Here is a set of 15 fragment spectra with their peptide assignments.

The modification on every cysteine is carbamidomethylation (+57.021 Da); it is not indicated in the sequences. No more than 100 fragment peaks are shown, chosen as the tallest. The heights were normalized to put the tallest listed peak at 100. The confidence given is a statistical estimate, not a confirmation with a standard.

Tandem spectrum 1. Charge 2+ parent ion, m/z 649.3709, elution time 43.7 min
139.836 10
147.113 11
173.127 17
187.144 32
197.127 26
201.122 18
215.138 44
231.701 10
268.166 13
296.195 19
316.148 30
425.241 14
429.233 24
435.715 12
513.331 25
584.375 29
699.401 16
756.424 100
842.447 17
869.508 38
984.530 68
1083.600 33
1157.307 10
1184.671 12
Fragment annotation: 147.11 [y1], 173.13 [int(TV-CO)], 187.14 [a2], 197.13 [b2-H2O], 201.12 [int(TV)], 215.14 [b2], 268.17 [int(PAV)], 296.20 [b3-H2O], 316.15 [int(TVD)], 429.23 [b4], 584.38 [y6], 699.40 [y7], 756.42 [y8], 869.51 [y9], 984.53 [y10], 1083.60 [y11]
Candidate peptides:
  ITVDLGDAPAVVK | 0.99
Modifications: none | Share of listed intensity explained: 83% | Bonds covered: 7 of 12 | Observed mass: 1296.727 Da | Residues whose order the peaks leave open: I1-T2, A8-V12

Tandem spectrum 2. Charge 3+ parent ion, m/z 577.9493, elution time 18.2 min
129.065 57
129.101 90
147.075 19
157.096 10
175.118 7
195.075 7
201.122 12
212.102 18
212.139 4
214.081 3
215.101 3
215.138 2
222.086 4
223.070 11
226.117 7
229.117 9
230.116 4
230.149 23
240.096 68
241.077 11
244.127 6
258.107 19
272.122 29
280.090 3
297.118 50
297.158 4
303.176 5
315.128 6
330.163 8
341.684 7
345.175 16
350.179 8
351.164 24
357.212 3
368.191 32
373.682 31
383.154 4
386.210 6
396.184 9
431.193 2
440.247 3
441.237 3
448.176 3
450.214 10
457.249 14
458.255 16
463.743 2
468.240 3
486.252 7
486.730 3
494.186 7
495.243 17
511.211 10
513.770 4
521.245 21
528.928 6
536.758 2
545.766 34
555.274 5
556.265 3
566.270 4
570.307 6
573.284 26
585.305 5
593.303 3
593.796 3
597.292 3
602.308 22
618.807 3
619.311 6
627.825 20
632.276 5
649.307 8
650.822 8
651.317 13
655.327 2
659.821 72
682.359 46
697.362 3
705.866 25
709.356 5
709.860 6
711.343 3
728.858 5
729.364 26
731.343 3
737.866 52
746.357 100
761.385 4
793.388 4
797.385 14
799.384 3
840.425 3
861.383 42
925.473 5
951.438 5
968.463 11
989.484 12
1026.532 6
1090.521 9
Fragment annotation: 129.10 [int(GV-CO)], 157.10 [int(GV)], 175.12 [y1], 201.12 [int(DL-CO)], 212.14 [int(TK-H2O)], 215.10 [int(VD)], 215.14 [int(LT)], 226.12 [int(PQ)], 229.12 [int(DL)], 230.15 [int(TK)], 240.10 [b2-H2O], 244.13 [int(KD)], 258.11 [b2], 272.12 [int(GVD)], 297.12 [b3-H2O], 303.18 [y2], 315.13 [b3], 330.16 [int(DLT)], 341.68 [y6-CH4SO++], 345.18 [int(TKD)], 373.68 [y6++], 386.21 [y3-CH4SO], 396.18 [b4-H2O], 431.19 [y7++], 450.21 [y3], 457.25 [y4-CH4SO], 458.26 [int(DLTK)], 486.73 [y8-NH3++], 495.24 [y8++], 511.21 [b5-H2O], 513.77 [y9-CH4SO++], 521.25 [y4], 536.76 [y9-H2O++], 545.77 [y9++], 570.31 [y10-CH4SO++], 585.31 [y5-CH4SO], 593.30 [y10-H2O++], 593.80 [y10-NH3++], 597.29 [b11-H2O++], 602.31 [y10++], 627.83 [y11-CH4SO++], 632.28 [y5-NH3], 649.31 [y5], 650.82 [y11-H2O++], 659.82 [y11++], 682.36 [y6-CH4SO], 705.87 [y13-CH4SO++], 709.36 [y12++], 709.86 [y12++ 13C], 728.86 [y13-H2O++], 737.87 [y13++], 746.36 [y6], 793.39 [y14-NH3++], 797.39 [y7-CH4SO], 861.38 [y7], 968.46 [b9-H2O], 989.48 [y8], 1026.53 [y9-CH4SO], 1090.52 [y9]
Candidate peptides:
  EQGVDLTKDPQAM(+15.99)QR | 0.99
Modifications: oxidation on M13 | Share of listed intensity explained: 74% | Bonds covered: 13 of 14 | Observed mass: 1730.826 Da | Residues whose order the peaks leave open: E1-Q2

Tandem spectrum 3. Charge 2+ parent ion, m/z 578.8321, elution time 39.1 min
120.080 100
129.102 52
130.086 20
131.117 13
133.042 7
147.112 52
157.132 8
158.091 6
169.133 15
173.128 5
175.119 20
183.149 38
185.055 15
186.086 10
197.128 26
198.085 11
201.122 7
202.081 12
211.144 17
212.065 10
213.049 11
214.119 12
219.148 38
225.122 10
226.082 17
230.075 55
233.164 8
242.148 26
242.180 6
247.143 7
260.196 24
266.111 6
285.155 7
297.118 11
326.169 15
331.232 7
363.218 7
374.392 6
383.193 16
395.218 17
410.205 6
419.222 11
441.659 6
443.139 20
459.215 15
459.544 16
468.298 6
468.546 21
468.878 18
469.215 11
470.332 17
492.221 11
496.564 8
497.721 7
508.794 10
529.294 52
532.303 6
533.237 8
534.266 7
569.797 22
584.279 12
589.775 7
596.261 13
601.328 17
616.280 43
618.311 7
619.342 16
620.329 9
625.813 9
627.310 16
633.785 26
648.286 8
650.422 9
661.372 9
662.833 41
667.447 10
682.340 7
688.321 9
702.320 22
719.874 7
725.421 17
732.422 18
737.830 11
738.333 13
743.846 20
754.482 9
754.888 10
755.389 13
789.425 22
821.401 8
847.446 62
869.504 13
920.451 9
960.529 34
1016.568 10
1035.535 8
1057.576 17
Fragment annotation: 129.10 [y1-H2O], 130.09 [y1-NH3], 147.11 [y1], 169.13 [a2], 197.13 [b2], 326.17 [int(PID)], 419.22 [y4], 529.29 [y10++], 532.30 [y5], 601.33 [y6-H2O], 619.34 [y6], 732.42 [y7], 847.45 [y8], 960.53 [y9], 1057.58 [y10]
Candidate peptides:
  VPIDISLNASK | 0.99
Modifications: none | Share of listed intensity explained: 26% | Bonds covered: 8 of 10 | Observed mass: 1155.650 Da | Residues whose order the peaks leave open: N8-S10

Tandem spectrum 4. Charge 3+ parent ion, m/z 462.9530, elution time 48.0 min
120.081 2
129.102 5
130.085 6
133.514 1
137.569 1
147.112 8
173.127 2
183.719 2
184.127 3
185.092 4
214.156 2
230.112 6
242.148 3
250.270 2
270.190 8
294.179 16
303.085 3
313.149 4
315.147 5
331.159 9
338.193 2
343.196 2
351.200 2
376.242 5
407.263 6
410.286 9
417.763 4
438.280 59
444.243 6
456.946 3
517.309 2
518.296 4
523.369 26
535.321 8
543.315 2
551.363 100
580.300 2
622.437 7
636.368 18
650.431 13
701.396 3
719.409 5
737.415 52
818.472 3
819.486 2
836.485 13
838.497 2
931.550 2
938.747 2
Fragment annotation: 120.08 [immonium F], 129.10 [y1-H2O], 130.09 [y1-NH3], 147.11 [y1], 184.13 [b3++], 214.16 [int(QI-CO)], 230.11 [int(TQ)], 242.15 [int(QI)], 270.19 [b2], 294.18 [y2], 313.15 [int(TTQ-H2O)], 331.16 [int(TTQ)], 343.20 [int(TQI)], 376.24 [b7++], 407.26 [y3], 410.29 [a4], 417.76 [b8-H2O++], 438.28 [b4], 444.24 [int(TTQI)], 456.95 [prec-H2O+++], 517.31 [y4-H2O], 518.30 [y4-NH3], 523.37 [a5], 535.32 [y4], 551.36 [b5], 622.44 [a6], 636.37 [y5], 650.43 [b6], 719.41 [y6-H2O], 737.42 [y6], 818.47 [y7-H2O], 836.49 [y7], 931.55 [y8-H2O]
Candidate peptides:
  RLPALVTTQIFK | 0.99
Modifications: none | Share of listed intensity explained: 92% | Bonds covered: 10 of 11 | Observed mass: 1385.837 Da | Residues whose order the peaks leave open: R1-L2

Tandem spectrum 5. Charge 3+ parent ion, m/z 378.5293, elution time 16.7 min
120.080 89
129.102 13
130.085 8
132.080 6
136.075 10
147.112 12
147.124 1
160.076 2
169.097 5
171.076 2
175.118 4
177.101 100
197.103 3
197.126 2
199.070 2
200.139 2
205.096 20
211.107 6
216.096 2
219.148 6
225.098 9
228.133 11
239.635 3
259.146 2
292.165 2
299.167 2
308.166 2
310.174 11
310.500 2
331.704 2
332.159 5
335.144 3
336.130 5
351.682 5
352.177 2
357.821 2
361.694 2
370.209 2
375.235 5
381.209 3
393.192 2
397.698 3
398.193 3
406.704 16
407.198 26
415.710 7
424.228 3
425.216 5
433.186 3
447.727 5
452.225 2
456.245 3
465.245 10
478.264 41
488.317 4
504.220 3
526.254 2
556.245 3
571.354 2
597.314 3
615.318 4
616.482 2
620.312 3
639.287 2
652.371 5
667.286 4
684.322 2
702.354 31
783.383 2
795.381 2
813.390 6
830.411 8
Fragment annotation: 120.08 [immonium F], 129.10 [y1-H2O], 130.09 [y1-NH3], 136.08 [immonium Y], 147.11 [y1], 169.10 [int(PA)], 177.10 [a2], 197.10 [int(SH-CO)], 200.14 [int(VQ-CO)], 205.10 [b2], 216.10 [int(QS)], 225.10 [int(SH)], 228.13 [int(VQ)], 239.64 [y4++], 292.17 [y2-H2O], 308.17 [y5++], 310.17 [y2], 310.50 [y8+++], 332.16 [int(PAY)], 351.68 [y6++], 381.21 [y3], 406.70 [y7-H2O++], 407.20 [y7-NH3++], 415.71 [y7++], 452.23 [int(VQSH)], 465.25 [y8++], 478.26 [y4], 615.32 [y5], 639.29 [b6-NH3], 702.35 [y6], 813.39 [y7-NH3], 830.41 [y7]
Candidate peptides:
  GFVQSHPAYK | 0.99
Modifications: none | Share of listed intensity explained: 80% | Bonds covered: 8 of 9 | Observed mass: 1132.566 Da | Residues whose order the peaks leave open: G1-F2

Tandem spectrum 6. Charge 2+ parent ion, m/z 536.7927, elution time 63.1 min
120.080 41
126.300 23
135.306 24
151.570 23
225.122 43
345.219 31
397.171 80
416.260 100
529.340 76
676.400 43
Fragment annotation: 120.08 [immonium F], 225.12 [b2], 345.22 [y3], 397.17 [b4], 416.26 [y4], 529.34 [y5], 676.40 [y6]
Candidate peptides:
  (-17.03)-QIGDFLAAVR | 0.99
Modifications: cyclisation to pyroglutamate on the N-terminus | Share of listed intensity explained: 86% | Bonds covered: 5 of 9 | Observed mass: 1071.571 Da | Residues whose order the peaks leave open: Q1-I2, G3-D4, A8-R10

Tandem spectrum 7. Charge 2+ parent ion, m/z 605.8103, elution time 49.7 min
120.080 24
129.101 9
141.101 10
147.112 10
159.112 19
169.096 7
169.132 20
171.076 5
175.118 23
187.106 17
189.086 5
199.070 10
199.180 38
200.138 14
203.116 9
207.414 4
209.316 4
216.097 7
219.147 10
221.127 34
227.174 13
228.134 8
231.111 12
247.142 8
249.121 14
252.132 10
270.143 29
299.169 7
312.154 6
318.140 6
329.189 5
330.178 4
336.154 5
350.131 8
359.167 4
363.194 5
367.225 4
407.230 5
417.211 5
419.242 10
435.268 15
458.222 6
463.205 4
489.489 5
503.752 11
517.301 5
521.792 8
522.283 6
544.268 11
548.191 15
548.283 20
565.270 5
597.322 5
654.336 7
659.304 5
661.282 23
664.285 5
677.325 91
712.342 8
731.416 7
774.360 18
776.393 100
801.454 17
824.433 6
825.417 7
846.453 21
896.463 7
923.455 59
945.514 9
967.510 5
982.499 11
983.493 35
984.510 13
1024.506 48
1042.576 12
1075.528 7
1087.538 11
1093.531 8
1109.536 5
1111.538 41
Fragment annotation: 120.08 [immonium F], 159.11 [a2], 169.10 [b2-H2O], 171.08 [int(ST-H2O)], 175.12 [y1], 187.11 [b2], 189.09 [int(ST)], 219.15 [int(FV-CO)], 221.13 [int(TF-CO)], 231.11 [int(TF-H2O)], 247.14 [int(FV)], 249.12 [int(TF)], 270.14 [b3-H2O], 336.15 [int(STF)], 417.21 [b4-H2O], 419.24 [y3], 503.75 [y8-H2O++], 548.28 [y4], 677.33 [y5], 774.36 [b7-H2O], 776.39 [y6], 923.46 [y7], 1024.51 [y8], 1093.53 [y9-H2O], 1111.54 [y9]
Candidate peptides:
  VSTFVEEMLR | 0.99
Modifications: none | Share of listed intensity explained: 54% | Bonds covered: 8 of 9 | Observed mass: 1209.606 Da | Residues whose order the peaks leave open: M8-L9

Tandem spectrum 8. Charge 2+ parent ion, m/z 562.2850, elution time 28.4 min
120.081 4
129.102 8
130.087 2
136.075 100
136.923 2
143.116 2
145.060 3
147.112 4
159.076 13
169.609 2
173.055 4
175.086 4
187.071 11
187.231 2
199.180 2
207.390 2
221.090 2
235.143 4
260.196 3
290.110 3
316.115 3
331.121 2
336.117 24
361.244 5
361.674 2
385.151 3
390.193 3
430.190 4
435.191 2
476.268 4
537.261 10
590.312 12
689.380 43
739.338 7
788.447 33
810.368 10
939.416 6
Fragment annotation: 129.10 [y1-H2O], 130.09 [y1-NH3], 136.08 [immonium Y], 145.06 [a2], 147.11 [y1], 173.06 [b2], 221.09 [int(GY)], 260.20 [y2], 331.12 [int(NDT)], 336.12 [b3], 361.24 [y3], 430.19 [int(VNDT)], 476.27 [y4], 590.31 [y5], 689.38 [y6], 788.45 [y7]
Candidate peptides:
  DGYVVNDTIK | 0.99
Modifications: none | Share of listed intensity explained: 72% | Bonds covered: 8 of 9 | Observed mass: 1122.555 Da | Residues whose order the peaks leave open: D1-G2

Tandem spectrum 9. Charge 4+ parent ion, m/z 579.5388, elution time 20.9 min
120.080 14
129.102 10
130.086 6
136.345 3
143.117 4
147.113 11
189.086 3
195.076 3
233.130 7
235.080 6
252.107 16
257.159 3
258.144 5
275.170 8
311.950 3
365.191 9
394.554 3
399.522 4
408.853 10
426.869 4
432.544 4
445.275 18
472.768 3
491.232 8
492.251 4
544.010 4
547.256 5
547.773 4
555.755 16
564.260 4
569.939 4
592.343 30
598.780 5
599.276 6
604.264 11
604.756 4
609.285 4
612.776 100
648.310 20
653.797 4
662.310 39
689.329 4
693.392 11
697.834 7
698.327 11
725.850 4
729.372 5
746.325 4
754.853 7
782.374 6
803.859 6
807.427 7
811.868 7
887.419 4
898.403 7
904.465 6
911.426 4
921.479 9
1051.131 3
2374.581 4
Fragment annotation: 120.08 [immonium F], 129.10 [y1-H2O], 130.09 [y1-NH3], 147.11 [y1], 235.08 [b2-NH3], 252.11 [b2], 257.16 [y2-H2O], 258.14 [y2-NH3], 275.17 [y2], 365.19 [b3], 408.85 [b10+++], 445.28 [y4], 491.23 [b8++], 555.76 [b9++], 592.34 [y5], 604.26 [b10-NH3++], 612.78 [b10++], 653.80 [b11-NH3++], 662.31 [b11++], 693.39 [y6], 697.83 [b12++], 729.37 [b6], 746.33 [b13-NH3++], 754.85 [b13++], 807.43 [y7], 811.87 [b14++], 921.48 [y8]
Candidate peptides:
  NHLHQVHDENVANNTFGLQK | 0.99
Modifications: none | Share of listed intensity explained: 70% | Bonds covered: 14 of 19 | Observed mass: 2314.126 Da | Residues whose order the peaks leave open: N1-H2, H4-V6, H7-D8, G17-L18

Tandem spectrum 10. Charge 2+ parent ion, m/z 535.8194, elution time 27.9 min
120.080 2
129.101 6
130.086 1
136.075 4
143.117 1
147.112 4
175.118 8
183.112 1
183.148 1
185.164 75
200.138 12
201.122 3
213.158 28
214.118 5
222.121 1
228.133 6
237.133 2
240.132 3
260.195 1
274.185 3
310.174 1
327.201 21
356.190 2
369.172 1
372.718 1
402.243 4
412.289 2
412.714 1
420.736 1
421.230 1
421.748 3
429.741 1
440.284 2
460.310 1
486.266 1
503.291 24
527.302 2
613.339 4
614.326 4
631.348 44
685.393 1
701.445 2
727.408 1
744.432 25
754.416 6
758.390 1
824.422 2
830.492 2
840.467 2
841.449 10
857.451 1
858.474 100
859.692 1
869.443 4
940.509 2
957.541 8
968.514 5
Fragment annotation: 175.12 [y1], 185.16 [a2], 200.14 [int(NL-CO)], 213.16 [b2], 214.12 [int(VN)], 228.13 [int(NL)], 274.19 [y2], 310.17 [b3-NH3], 327.20 [b3], 356.19 [int(NLQ)], 372.72 [y6++], 402.24 [y3], 412.29 [a4], 420.74 [y7-H2O++], 421.23 [y7-NH3++], 429.74 [y7++], 440.28 [b4], 486.27 [y4-NH3], 503.29 [y4], 527.30 [prec-NH3++], 613.34 [y5-H2O], 614.33 [y5-NH3], 631.35 [y5], 727.41 [y6-NH3], 744.43 [y6], 840.47 [y7-H2O], 841.45 [y7-NH3], 858.47 [y7], 940.51 [y8-NH3], 957.54 [y8]
Candidate peptides:
  LVNLQTQVR | 0.99
Modifications: none | Share of listed intensity explained: 86% | Bonds covered: 8 of 8 | Observed mass: 1069.624 Da | Residues whose order the peaks leave open: none

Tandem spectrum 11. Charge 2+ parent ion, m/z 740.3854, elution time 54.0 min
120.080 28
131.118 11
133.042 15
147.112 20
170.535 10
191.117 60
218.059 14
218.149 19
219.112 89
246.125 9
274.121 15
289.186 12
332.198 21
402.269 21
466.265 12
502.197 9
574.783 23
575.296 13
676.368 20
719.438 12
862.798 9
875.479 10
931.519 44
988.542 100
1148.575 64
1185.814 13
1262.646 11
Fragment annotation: 120.08 [immonium F], 133.04 [immonium C(cam)], 147.11 [y1], 191.12 [a2], 218.06 [int(CG)], 218.15 [y2], 219.11 [b2], 246.13 [int(IC-CO)], 274.12 [int(IC)], 289.19 [y3], 332.20 [b3], 402.27 [y4], 466.27 [y9++], 574.78 [y11++], 719.44 [y7], 931.52 [y9], 988.54 [y10], 1148.58 [y11]
Candidate peptides:
  AFICGPDGFILAAK | 0.99
Modifications: only the fixed ones | Share of listed intensity explained: 85% | Bonds covered: 9 of 13 | Observed mass: 1478.756 Da | Residues whose order the peaks leave open: A1-F2, P6-D7, G8-I10

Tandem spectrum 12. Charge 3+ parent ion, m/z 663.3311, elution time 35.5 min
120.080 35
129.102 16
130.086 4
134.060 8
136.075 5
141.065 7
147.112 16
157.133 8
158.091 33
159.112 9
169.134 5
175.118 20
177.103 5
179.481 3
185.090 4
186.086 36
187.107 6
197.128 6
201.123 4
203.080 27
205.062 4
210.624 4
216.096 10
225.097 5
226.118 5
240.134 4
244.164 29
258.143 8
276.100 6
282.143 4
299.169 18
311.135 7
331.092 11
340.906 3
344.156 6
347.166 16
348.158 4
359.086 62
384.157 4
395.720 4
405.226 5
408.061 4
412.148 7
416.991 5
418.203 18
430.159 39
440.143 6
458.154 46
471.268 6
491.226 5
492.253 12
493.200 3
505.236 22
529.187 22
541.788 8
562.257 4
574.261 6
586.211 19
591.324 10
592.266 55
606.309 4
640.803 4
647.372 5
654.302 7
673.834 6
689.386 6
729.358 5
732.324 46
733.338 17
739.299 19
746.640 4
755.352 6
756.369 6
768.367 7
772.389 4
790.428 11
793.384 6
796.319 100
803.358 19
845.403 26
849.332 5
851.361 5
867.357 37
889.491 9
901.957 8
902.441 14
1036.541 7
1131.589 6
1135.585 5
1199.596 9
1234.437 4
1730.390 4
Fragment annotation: 120.08 [immonium F], 129.10 [y1-H2O], 130.09 [y1-NH3], 136.08 [immonium Y], 147.11 [y1], 158.09 [a2], 186.09 [b2], 187.11 [y3++], 244.16 [y2], 282.14 [b3-NH3], 299.17 [b3], 344.16 [int(SQQ)], 348.16 [int(M(+15.99)VT)], 395.72 [y7++], 491.23 [int(SQQF)], 673.83 [y11++], 689.39 [y6], 729.36 [y12-NH3++], 790.43 [y7], 793.38 [y13-NH3++], 845.40 [y14++], 889.49 [y8], 901.96 [y15++], 1036.54 [y9], 1199.60 [y10]
Candidate peptides:
  NAISQQFYM(+15.99)VTSTKEPK | 0.99
Modifications: oxidation on M9 | Share of listed intensity explained: 26% | Bonds covered: 11 of 16 | Observed mass: 1986.971 Da | Residues whose order the peaks leave open: N1-A2, S4-Q6, S12-K14

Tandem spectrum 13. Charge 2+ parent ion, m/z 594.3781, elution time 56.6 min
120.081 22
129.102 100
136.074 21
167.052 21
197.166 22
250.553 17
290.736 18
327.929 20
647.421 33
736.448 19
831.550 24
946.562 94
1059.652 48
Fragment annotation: 120.08 [immonium F], 647.42 [y5], 736.45 [b7-NH3], 831.55 [y7], 946.56 [y8], 1059.65 [y9]
Candidate peptides:
  KIDALLVFLR | 0.90
Modifications: none | Share of listed intensity explained: 52% | Bonds covered: 4 of 9 | Observed mass: 1186.742 Da | Residues whose order the peaks leave open: A4-L5, L6-R10

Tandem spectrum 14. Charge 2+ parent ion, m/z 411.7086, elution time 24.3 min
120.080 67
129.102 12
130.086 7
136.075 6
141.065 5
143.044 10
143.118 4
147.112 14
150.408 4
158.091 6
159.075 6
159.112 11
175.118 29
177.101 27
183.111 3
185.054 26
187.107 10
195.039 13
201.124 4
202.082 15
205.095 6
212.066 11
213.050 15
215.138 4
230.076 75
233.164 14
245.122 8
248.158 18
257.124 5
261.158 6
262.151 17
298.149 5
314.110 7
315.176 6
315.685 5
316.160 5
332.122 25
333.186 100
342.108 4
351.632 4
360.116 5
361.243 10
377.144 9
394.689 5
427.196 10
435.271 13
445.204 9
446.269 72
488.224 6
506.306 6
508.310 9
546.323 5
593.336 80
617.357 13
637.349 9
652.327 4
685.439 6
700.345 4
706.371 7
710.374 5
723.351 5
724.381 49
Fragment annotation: 120.08 [immonium F], 141.07 [int(AS-H2O)], 158.09 [y1-NH3], 159.08 [int(AS)], 175.12 [y1], 202.08 [a2], 212.07 [b2-H2O], 213.05 [b2-NH3], 230.08 [b2], 233.16 [int(FL-CO)], 245.12 [y2-NH3], 261.16 [int(FL)], 262.15 [y2], 315.18 [y3-H2O], 316.16 [y3-NH3], 333.19 [y3], 360.12 [b3-NH3], 377.14 [b3], 446.27 [y4], 593.34 [y5]
Candidate peptides:
  DNFLASR | 0.99
Modifications: none | Share of listed intensity explained: 58% | Bonds covered: 5 of 6 | Observed mass: 821.403 Da | Residues whose order the peaks leave open: D1-N2

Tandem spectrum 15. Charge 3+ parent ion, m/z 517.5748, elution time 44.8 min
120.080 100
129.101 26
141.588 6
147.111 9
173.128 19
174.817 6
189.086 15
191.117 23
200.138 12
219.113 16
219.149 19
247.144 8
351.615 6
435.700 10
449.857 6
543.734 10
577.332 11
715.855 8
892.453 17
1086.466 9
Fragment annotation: 120.08 [immonium F], 129.10 [y1-H2O], 147.11 [y1], 191.12 [a2], 219.11 [b2], 219.15 [int(FV-CO)], 247.14 [int(FV)], 435.70 [y7++], 543.73 [y9++], 1086.47 [y9]
Candidate peptides:
  FAFVTDGPHDMWK | 0.90
Modifications: none | Share of listed intensity explained: 69% | Bonds covered: 4 of 12 | Observed mass: 1549.703 Da | Residues whose order the peaks leave open: F1-A2, F3-V4, T5-D6, G7-W12

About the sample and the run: The sample was sourced from Caenorhabditis elegans. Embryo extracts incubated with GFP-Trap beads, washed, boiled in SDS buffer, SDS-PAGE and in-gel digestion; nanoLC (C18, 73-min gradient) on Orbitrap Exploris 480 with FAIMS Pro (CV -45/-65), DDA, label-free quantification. Conditions of this sample: material: embryos; treatment: heat stress (26 °C); extract: GFP-Trap immunoprecipitation. Digestion protease: trypsin. Mass spectrometer: Orbitrap Exploris 480. Fragmentation method: HCD.